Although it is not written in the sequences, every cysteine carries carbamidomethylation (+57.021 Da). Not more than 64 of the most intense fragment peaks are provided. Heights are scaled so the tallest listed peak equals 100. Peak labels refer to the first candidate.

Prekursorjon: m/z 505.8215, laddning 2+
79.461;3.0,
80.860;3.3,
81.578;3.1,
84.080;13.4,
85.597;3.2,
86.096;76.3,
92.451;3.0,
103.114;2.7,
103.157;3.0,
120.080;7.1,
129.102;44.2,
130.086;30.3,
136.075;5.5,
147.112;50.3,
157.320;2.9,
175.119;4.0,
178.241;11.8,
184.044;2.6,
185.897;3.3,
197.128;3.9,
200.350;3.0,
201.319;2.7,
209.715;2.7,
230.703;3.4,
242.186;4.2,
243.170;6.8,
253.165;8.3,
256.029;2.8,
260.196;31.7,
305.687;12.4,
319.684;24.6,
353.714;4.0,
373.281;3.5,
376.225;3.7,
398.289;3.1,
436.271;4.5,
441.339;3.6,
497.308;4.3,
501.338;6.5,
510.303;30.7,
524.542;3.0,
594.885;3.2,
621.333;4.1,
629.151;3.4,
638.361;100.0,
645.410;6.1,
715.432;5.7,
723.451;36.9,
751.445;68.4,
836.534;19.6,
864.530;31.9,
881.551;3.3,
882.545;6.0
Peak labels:
- 84.080: imm. K-NH3
- 86.096: imm. L/I
- 129.102: y1-H2O
- 130.086: y1-NH3
- 147.112: y1
- 242.186: y2-H2O
- 243.170: y2-NH3
- 260.196: y2
- 319.684: b5++
- 373.281: y3
- 376.225: b6++
- 436.271: y7++
- 497.308: parent-NH3++
- 501.338: y4
- 510.303: b4
- 621.333: b5-NH3
- 638.361: b5
- 715.432: y6
- 723.451: a6
- 751.445: b6
- 836.534: a7
- 864.530: b7
Candidates:
1. [Delta:H(2)C(2)]-LRVDQILK (fairly high, 85%)
Theoretical neutral mass: 1009.6284 Da
Matched intensity: 82%
Bonds covered: 6 of 7
Protein's organism: Prevotella intermedia
Precursor neutral mass: 1009.628 Da
Order not fixed by the main ion series: V3-D4

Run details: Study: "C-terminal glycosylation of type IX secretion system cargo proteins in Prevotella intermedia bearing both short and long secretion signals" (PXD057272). The sample derives from Prevotella intermedia ATCC 25611 = DSM 20706. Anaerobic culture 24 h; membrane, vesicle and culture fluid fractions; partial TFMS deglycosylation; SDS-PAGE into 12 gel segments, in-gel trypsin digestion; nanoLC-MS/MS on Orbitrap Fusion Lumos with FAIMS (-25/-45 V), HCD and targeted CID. The sample: strain: ATCC 25611; medium: brain-heart infusion and tryptic soy broth with hemin, vitamin K and cysteine; time: 24 h growth. Protein cleavage by trypsin. Mass spectrometer used: Orbitrap Fusion Lumos.